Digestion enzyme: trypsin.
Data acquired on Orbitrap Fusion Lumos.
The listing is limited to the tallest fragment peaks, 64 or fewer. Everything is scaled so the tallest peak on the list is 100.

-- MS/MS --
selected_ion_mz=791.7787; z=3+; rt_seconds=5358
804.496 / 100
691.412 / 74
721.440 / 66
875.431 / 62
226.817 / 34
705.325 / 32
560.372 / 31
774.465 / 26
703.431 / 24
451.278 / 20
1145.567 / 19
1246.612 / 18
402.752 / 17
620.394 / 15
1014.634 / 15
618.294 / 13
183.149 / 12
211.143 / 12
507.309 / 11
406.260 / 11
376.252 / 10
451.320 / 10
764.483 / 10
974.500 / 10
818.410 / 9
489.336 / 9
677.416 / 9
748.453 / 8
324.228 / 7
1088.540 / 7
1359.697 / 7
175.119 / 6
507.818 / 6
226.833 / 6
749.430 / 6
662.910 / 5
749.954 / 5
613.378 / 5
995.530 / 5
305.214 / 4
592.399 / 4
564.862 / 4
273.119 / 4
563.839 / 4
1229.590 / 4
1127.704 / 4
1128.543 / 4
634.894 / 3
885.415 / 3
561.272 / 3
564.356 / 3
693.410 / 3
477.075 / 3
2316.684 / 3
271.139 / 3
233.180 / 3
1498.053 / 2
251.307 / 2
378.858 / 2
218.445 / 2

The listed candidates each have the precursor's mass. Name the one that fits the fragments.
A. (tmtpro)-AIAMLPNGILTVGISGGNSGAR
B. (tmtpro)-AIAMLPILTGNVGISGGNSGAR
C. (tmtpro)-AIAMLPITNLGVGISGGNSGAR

B, which is (tmtpro)-AIAMLPILTGNVGISGGNSGAR. Matched b and y fragment ions: 12 for A, 17 for B and 14 for C.

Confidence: very high, 99%
Labelled peaks: 804.496 [b5] | 691.412 [b4] | 875.431 [y10] | 705.325 [y8] | 560.372 [b3] | 1145.567 [y13] | 1246.612 [y14] | 1014.634 [b7] | 618.294 [y7] | 183.149 [internal LP-28] | 211.143 [internal LP] | 376.252 [b1] | 974.500 [y11] | 818.410 [y9] | 489.336 [b2] | 324.228 [internal LPI] | 1088.540 [y12] | 1359.697 [y15] | 175.119 [y1] | 305.214 [whole tag] | 273.119 [internal TGN] | 1229.590 [y14-17] | 1128.543 [y13-17] | 561.272 [y6] | 271.139 [internal GNV]